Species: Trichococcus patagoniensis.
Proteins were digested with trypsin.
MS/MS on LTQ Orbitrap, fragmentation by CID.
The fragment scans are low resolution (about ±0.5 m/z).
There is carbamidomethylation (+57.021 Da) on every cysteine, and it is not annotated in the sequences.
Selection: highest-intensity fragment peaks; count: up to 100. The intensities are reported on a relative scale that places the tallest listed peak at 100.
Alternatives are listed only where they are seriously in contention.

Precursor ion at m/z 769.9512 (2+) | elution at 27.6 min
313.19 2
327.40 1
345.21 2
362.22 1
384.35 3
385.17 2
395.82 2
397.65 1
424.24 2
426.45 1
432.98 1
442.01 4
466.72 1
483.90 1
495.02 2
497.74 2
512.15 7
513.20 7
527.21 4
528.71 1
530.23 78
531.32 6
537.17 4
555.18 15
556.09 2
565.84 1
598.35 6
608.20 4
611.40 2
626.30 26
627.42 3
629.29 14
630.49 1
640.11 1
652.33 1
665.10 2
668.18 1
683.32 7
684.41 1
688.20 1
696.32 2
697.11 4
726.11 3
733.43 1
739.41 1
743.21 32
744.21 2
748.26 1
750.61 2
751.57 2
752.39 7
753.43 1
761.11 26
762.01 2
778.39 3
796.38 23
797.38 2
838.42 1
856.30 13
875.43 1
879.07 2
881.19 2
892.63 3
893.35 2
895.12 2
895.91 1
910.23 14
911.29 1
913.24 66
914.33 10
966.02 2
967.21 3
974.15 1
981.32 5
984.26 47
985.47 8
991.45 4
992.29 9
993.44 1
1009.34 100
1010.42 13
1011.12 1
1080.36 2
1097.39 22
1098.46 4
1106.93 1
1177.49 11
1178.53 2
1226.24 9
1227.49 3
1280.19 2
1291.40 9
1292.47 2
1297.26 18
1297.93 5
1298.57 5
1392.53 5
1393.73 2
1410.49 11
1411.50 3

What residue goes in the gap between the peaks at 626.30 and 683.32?
The two peaks differ by 57.02; this matches glycine (G), residue mass 57.02.

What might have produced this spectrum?
KIAELAGLNVPANTK
Probability: 99%

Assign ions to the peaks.
y5 = 530.23; y6 = 629.29; y7 = 743.21; y8 = 856.30; y9 = 913.24; y10 = 984.26; y11 = 1097.39; y12 = 1226.24; y13 = 1297.26; y14 = 1410.49; b4 = 442.01; b5 = 555.18; b6 = 626.30; b7 = 683.32; b8 = 796.38; b9 = 910.23; b10 = 1009.34; b12 = 1177.49; b13 = 1291.40; y5-H2O = 512.15; y7-NH3 = 726.11; y10-NH3 = 967.21; b4-H2O = 424.24; b5-H2O = 537.17; b6-H2O = 608.20; b8-H2O = 778.39; b10-H2O = 991.45; b10-NH3 = 992.29; a5 = 527.21; a6 = 598.35; a10 = 981.32; y5 isotope = 531.32; b5 isotope = 556.09; b6 isotope = 627.42; y6 isotope = 630.49; b7 isotope = 684.41; y7 isotope = 744.21; b8 isotope = 797.38; b9 isotope = 911.29; y9 isotope = 914.33; b10-NH3 isotope = 993.44; b10 isotope = 1010.42; y11 isotope = 1098.46; b12 isotope = 1178.53; b13 isotope = 1292.47; y14 isotope = 1411.50

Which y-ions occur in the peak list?
y5, y6, y7, y8, y9, y10, y11, y12, y13 and y14.

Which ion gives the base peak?
The ion at m/z 1009.34 is b10, corresponding to the first 10 residues (KIAELAGLNV), charge 1+.

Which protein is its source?
Aldehyde-alcohol dehydrogenase (C8U37_1337, A0A2T5I843), residues 317 to 331.